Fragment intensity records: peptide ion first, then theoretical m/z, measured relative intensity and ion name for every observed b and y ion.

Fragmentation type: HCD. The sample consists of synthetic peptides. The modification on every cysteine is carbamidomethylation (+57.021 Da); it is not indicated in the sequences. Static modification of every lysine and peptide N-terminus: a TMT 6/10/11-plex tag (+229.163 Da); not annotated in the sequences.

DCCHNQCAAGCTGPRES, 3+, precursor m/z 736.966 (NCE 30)
401.6623 <3572> b(4)^2
458.6838 <9287> b(5)^2
467.7060 <1428> y(9)^2
488.2463 <714> y(4)
522.7131 <10000> b(6)^2
545.2678 <1428> y(5)
602.7284 <7144> b(7)^2
638.2469 <5713> b(8)^2
646.3155 <1428> y(6)
665.2584 <2856> b(3)
673.7655 <3572> b(9)^2
702.2762 <2856> b(10)^2
782.2916 <714> b(11)^2
802.3174 <2856> b(4)
806.3461 <1428> y(7)
863.3676 <5713> y(8)
916.3603 <714> b(5)
934.4047 <5713> y(9)
1005.4418 <4285> y(10)
1165.4724 <5000> y(11)
1293.5310 <1428> y(12)
1407.5740 <714> y(13)

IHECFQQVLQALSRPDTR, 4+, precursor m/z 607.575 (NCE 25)
175.1190 <122> y(1)
240.6602 <366> b(2)^2
276.1666 <10000> y(2)
305.1815 <854> b(3)^2
343.2543 <122> b(1)
385.1968 <3049> b(4)^2
422.7354 <122> y(7)^2
458.2540 <366> y(8)^2
458.7310 <1708> b(5)^2
480.3132 <1464> b(2)
504.6145 <366> y(13)^3
522.2833 <1097> y(9)^2
522.7604 <3901> b(6)^2
553.6373 <366> y(14)^3
578.8253 <3779> y(10)^2
586.7896 <4756> b(7)^2
609.3558 <610> b(3)
628.3595 <3901> y(11)^2
636.3239 <3293> b(8)^2
647.3506 <1097> b(14)^3
649.9950 <488> y(16)^3
692.3888 <5610> y(12)^2
718.0439 <5732> b(16)^3
756.4181 <3171> y(13)^2
769.3864 <854> b(4)
792.4137 <610> b(11)^2
829.9523 <2195> y(14)^2
848.9557 <244> b(12)^2
892.4717 <244> b(13)^2
909.9676 <732> y(15)^2
916.4548 <732> b(5)
970.5223 <122> b(14)^2
974.4889 <122> y(16)^2
1044.5134 <488> b(6)
1172.5720 <122> b(7)

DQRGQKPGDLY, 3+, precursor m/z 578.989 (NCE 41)
182.0812 <1400> y(1)
295.1652 <400> y(2)
315.1821 <700> b(3)^2
343.6928 <400> b(4)^2
345.1971 <10000> b(1)
407.7221 <400> b(5)^2
473.2557 <1400> b(2)
564.2664 <1400> y(5)
586.3510 <400> b(6)^2
629.3568 <400> b(3)
686.3783 <1000> b(4)
695.8857 <2800> y(10)^2
720.9016 <800> b(9)^2
814.4369 <2200> b(5)
921.5243 <500> y(6)
1106.6044 <400> y(8)

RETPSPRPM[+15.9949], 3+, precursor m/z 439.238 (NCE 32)
166.0532 <5713> y(1)
193.6393 <2856> b(1)^2
258.1606 <7144> b(2)^2
263.1060 <7144> y(2)
308.6844 <5713> b(3)^2
400.7268 <8569> b(5)^2
449.2532 <1428> b(6)^2
516.2599 <10000> y(4)
603.2919 <4285> y(5)
700.3447 <5713> y(6)
800.4464 <1428> b(5)
801.3923 <2856> y(7)

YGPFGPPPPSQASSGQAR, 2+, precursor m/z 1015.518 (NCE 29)
175.1190 <1600> y(1)
246.1561 <300> y(2)
374.2146 <100> y(3)
393.2336 <4199> b(1)
431.2361 <400> y(4)
450.2550 <3999> b(2)
518.2681 <500> y(5)
543.2703 <1000> y(11)^2
547.3077 <300> b(3)
591.7968 <1000> y(12)^2
605.3002 <600> y(6)
640.3231 <1899> y(13)^2
668.8339 <300> y(14)^2
676.3373 <1000> y(7)
694.3762 <3401> b(4)
751.3976 <10000> b(5)
790.8944 <600> y(16)^2
804.3959 <400> y(8)
819.4052 <1200> y(17)^2
848.4504 <2600> b(6)
891.4279 <500> y(9)
945.5032 <200> b(7)
988.4807 <1400> y(10)
1085.5334 <3799> y(11)
1182.5862 <5498> y(12)
1226.6407 <400> b(10)
1279.6389 <8198> y(13)
1336.6604 <4199> y(14)
1354.6993 <700> b(11)
1425.7365 <700> b(12)
1483.7288 <800> y(15)
1512.7684 <400> b(13)
1580.7816 <2200> y(16)
1637.8031 <3799> y(17)
1656.8219 <200> b(15)
1855.9176 <800> b(17)

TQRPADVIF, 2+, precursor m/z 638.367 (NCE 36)
166.0863 <400> y(1)
279.1703 <300> y(2)
331.2179 <200> b(1)
378.2387 <200> y(3)
392.2374 <100> b(5)^2
449.7508 <10000> b(6)^2
459.2765 <200> b(2)
499.2850 <2000> b(7)^2
555.8271 <1700> b(8)^2
615.3776 <300> b(3)
661.3555 <100> y(6)
817.4567 <100> y(7)
898.4944 <1600> b(6)
945.5153 <200> y(8)
997.5628 <800> b(7)
1110.6469 <200> b(8)

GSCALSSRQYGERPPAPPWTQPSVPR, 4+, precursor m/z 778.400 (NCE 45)
175.1190 <9800> y(1)
272.1717 <6499> y(2)
287.1917 <2100> b(1)
371.2401 <1100> y(3)
374.2237 <1300> b(2)
458.2722 <1801> y(4)
524.7740 <3101> b(8)^2
534.2543 <6099> b(3)
555.3250 <7798> y(5)
582.8116 <2000> y(10)^2
588.8033 <900> b(9)^2
605.2914 <10000> b(4)
649.6617 <2200> b(16)^3
670.3350 <1600> b(10)^2
683.3835 <1801> y(6)
698.8456 <900> b(11)^2
715.3830 <1400> y(13)^2
718.3755 <4500> b(5)
763.3669 <3999> b(12)^2
776.3900 <1100> b(19)^3
784.4312 <4500> y(7)
793.4335 <1200> y(14)^2
798.4085 <800> y(21)^3
805.4075 <2300> b(6)
810.0725 <800> b(20)^3
841.4175 <600> b(13)^2
886.4656 <1100> y(16)^2
892.4396 <900> b(7)
967.9972 <1100> y(17)^2
970.5105 <3501> y(8)
1067.5632 <6699> y(9)
1164.6160 <6802> y(10)
1235.6531 <1600> y(11)
1332.7059 <1801> y(12)
1429.7587 <3301> y(13)

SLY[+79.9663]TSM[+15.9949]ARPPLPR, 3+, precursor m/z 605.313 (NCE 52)
175.1190 <7700> y(1)
241.6579 <400> y(4)^2
272.1717 <4299> y(2)
290.1843 <1300> y(5)^2
317.2022 <6899> b(1)
368.2348 <800> y(6)^2
385.2558 <900> y(3)
403.7534 <1100> y(7)^2
430.2863 <8901> b(2)
482.3085 <5000> y(4)
579.3613 <10000> y(5)
673.3160 <2500> b(3)
861.3957 <500> b(5)

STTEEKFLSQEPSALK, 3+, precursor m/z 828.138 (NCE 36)
317.2022 <1000> b(1)
372.7445 <400> y(5)^2
376.2757 <4700> y(1)
418.2499 <500> b(2)
489.3598 <1801> y(2)
519.2976 <500> b(3)
560.3969 <1100> y(3)
567.8240 <1400> b(6)^2
641.3582 <3701> b(7)^2
647.4290 <1100> y(4)
648.3402 <1100> b(4)
697.9002 <3601> b(8)^2
741.4162 <2200> b(9)^2
744.4817 <10000> y(5)
805.4455 <3999> b(10)^2
853.5163 <600> y(11)^2
869.9668 <7002> b(11)^2
873.5243 <1801> y(6)
918.0376 <800> y(12)^2
962.0092 <700> b(13)^2
997.5278 <600> b(14)^2
1001.5829 <900> y(7)
1054.0698 <900> b(15)^2
1083.6066 <600> y(15)^2
1088.6149 <2800> y(8)
1201.6990 <900> y(9)
1348.7673 <600> y(10)
1394.7932 <400> b(8)
1738.9264 <700> b(11)

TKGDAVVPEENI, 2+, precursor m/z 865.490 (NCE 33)
132.1019 <200> y(1)
246.1448 <500> y(2)
331.2179 <100> b(1)
375.1874 <500> y(3)
515.8185 <5298> b(6)^2
565.3527 <10000> b(7)^2
601.2828 <5601> y(5)
613.8791 <400> b(8)^2
678.4004 <1400> b(9)^2
688.4758 <200> b(2)
700.3512 <500> y(6)
742.9217 <1600> b(10)^2
799.9431 <1100> b(11)^2
860.5242 <1000> b(4)
931.5613 <700> b(5)
1030.6298 <2800> b(6)
1129.6981 <5000> b(7)
1355.7935 <200> b(9)
1484.8361 <200> b(10)

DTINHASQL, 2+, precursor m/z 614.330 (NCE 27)
260.1605 <1300> y(2)
347.1925 <1801> y(3)
405.7190 <6899> b(5)^2
418.2296 <800> y(4)
441.2375 <9502> b(6)^2
484.7536 <8799> b(7)^2
548.7828 <10000> b(8)^2
555.2885 <800> y(5)
559.3289 <900> b(3)
669.3315 <500> y(6)
673.3718 <2800> b(4)
810.4307 <2700> b(5)
881.4678 <3701> b(6)
968.4999 <1700> b(7)

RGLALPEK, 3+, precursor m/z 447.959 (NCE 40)
193.6393 <900> b(1)^2
222.1500 <2400> b(2)^2
278.6920 <2200> b(3)^2
301.6892 <3000> y(3)^2
314.2106 <5298> b(4)^2
370.7527 <1600> b(5)^2
376.2757 <8701> y(1)
386.2713 <1000> b(1)
419.2790 <600> b(6)^2
443.2928 <600> b(2)
483.8003 <500> b(7)^2
505.3183 <8501> y(2)
556.3768 <2600> b(3)
602.3711 <10000> y(3)
627.4139 <5698> b(4)
715.4551 <500> y(4)
740.4980 <1801> b(5)
786.4922 <100> y(5)
956.5978 <100> y(7)
966.5934 <300> b(7)